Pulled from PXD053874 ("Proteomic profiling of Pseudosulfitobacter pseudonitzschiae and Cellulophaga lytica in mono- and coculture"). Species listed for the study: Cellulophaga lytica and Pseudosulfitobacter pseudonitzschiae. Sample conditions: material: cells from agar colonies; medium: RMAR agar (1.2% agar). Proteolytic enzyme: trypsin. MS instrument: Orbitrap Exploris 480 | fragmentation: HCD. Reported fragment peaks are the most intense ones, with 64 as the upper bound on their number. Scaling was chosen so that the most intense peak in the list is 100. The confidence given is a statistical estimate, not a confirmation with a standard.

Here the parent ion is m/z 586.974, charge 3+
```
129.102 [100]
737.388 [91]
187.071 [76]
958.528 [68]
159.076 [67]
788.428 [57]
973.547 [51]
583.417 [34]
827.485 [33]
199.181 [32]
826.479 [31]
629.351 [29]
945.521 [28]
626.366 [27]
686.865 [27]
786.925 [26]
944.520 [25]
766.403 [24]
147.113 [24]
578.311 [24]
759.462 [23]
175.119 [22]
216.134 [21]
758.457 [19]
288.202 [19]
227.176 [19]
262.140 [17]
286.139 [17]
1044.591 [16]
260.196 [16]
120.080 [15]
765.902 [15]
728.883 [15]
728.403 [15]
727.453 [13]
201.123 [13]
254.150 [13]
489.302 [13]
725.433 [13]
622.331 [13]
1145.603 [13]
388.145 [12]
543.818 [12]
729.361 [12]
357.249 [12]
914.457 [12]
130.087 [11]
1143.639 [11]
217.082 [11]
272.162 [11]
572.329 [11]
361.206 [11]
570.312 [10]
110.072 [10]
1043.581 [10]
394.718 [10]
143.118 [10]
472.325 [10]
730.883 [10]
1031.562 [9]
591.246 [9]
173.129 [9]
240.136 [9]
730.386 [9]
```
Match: DAVTDNGLFTVHKVDK
Confidence: 0.99
PTMs: none | Elemental formula: C77H123N21O26 | Share of listed intensity explained: 54% | Bonds covered: 14 of 15 | Taxon: Cellulophaga lytica | Residues whose order the peaks leave open: D1-A2
Assigned peaks:
- 110.072: imm H
- 120.080: imm F
- 129.102: y(1)-H2O
- 130.087: y(1)-NH3
- 147.113: y(1)
- 159.076: a(2)
- 173.129: internal-VT-CO
- 187.071: b(2)
- 201.123: internal-VT
- 217.082: internal-TD
- 254.150: internal-AVT-H2O
- 262.140: y(2)
- 272.162: internal-AVT
- 286.139: b(3)
- 361.206: y(3)
- 388.145: internal-TDNG
- 489.302: y(4)
- 543.818: y(9)²⁺
- 572.329: y(10)²⁺
- 626.366: y(5)
- 629.351: y(11)²⁺
- 686.865: y(12)²⁺
- 725.433: y(6)
- 737.388: y(13)²⁺
- 786.925: y(14)²⁺
- 826.479: y(7)
- 827.485: y(7) iso1
- 973.547: y(8)